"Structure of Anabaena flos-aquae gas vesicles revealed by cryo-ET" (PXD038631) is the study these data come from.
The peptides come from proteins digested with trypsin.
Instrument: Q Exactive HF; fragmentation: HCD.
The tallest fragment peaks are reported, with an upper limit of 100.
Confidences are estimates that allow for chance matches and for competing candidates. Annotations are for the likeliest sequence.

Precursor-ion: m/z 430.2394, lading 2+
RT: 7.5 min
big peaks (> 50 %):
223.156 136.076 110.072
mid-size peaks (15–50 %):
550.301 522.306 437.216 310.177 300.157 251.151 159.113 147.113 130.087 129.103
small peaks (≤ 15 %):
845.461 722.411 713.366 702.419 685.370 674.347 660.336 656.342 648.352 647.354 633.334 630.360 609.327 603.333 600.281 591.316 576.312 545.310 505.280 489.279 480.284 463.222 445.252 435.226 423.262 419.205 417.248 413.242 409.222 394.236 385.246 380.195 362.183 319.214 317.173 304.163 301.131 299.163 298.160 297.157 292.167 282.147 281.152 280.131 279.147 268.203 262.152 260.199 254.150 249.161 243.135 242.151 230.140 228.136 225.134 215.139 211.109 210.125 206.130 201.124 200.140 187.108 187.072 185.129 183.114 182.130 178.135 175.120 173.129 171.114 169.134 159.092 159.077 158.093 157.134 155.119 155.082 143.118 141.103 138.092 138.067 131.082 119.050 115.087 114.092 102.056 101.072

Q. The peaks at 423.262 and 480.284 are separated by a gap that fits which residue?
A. The difference is 57.022, which corresponds to glycine (G), residue mass 57.021.

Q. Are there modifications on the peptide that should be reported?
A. Negative.

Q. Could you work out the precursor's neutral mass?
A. In daltons, 858.464, from (m/z − 1.00728) × 2.

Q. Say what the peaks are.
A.
Imm-E 102.056
Imm-H 110.072
y1-H2O 129.103
y1-NH3 130.087
Imm-Y 136.076
int. GL-CO 143.118
y1 147.113
int. EG-CO 159.077
int. GL 171.114
int. EG 187.072
int. IE-CO 215.139
a2 223.156
int. IE 243.135
b2 251.151
int. IEG-H2O 282.147
y2-H2O 292.167
int. IEG 300.157
y2 310.177
b3-H2O 362.183
b3 380.195
a4 409.222
int. IEGL 413.242
b4-H2O 419.205
y3 423.262
b4 437.216
int. EGLY 463.222
y4 480.284
a5 522.306
b5 550.301
y5-H2O 591.316
y5 609.327
a6 685.370
b6 713.366
y6 722.411

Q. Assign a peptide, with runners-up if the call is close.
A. HIEGLYK (99%)

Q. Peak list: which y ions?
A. y1, y2, y3, y4, y5 and y6.